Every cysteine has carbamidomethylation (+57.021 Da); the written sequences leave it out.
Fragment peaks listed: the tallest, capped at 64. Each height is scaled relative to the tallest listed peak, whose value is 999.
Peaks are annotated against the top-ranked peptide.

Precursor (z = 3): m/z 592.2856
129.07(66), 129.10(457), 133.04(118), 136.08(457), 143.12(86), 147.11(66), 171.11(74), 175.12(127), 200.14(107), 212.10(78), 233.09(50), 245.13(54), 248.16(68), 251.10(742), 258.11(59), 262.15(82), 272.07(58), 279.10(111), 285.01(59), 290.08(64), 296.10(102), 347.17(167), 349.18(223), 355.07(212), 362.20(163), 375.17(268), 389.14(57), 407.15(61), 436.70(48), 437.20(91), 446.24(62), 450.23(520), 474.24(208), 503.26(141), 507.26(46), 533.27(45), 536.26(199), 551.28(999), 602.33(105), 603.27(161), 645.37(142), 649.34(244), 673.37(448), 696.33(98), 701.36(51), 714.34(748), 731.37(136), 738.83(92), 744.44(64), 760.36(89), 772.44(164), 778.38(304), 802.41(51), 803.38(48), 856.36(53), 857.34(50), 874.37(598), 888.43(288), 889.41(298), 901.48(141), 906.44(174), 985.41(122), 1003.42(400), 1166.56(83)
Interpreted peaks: 551.28 is y5 | 714.34 is y6 | 874.37 is y7 | 450.23 is y4 | 136.08 is imm Y | 673.37 is b7 | 1003.42 is y8 | 375.17 is int. PGGY | 349.18 is y3 | 474.24 is int. PGGYV | 772.44 is b8 | 645.37 is a7 | 901.48 is b9 | 175.12 is y1 | 985.41 is y8-H2O | 133.04 is imm C(cam) | 200.14 is int. AK | 696.33 is y6-H2O | 738.83 is y13++ | 143.12 is a2 | 262.15 is y2 | 212.10 is int. PGG | 171.11 is b2 | 290.08 is int. EC | 744.44 is a8 | 272.07 is int. EC-H2O | 245.13 is y2-NH3 | 856.36 is y7-H2O | 857.34 is y7-NH3 | 533.27 is y5-H2O
Proposed peptide: VAKPGGYVECYTTSSR
Probability: 99%
Lower-ranked matches: nothing close
Modified residues: only the fixed ones
Elemental formula: C76H119N21O26S
Theoretical neutral mass: 1773.8356 Da
Intensity explained: 57%
Cleavages seen: 11 of 15
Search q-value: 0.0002
Neutral mass: 1773.835 Da

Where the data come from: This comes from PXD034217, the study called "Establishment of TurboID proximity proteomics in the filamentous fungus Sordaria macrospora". The sample was prepared from Sordaria macrospora. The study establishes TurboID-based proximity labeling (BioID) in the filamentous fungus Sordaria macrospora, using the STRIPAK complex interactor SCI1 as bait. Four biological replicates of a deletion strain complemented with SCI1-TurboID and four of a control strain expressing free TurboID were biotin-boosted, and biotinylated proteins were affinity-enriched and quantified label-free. The sample: material: mycelium; medium: Sordaria Westergaard's medium with 50 nM biotin and 40 mg/L arginine; time: 4 days growth; treatment: biotin boost 10 µM, 30 min; extract: biotin affinity purification (Strep-Tactin). Cleavage enzyme: trypsin. Measured on Q Exactive HF. These are deconvoluted peaks, so an ion of higher charge, the precursor included, can appear at its 1+ m/z.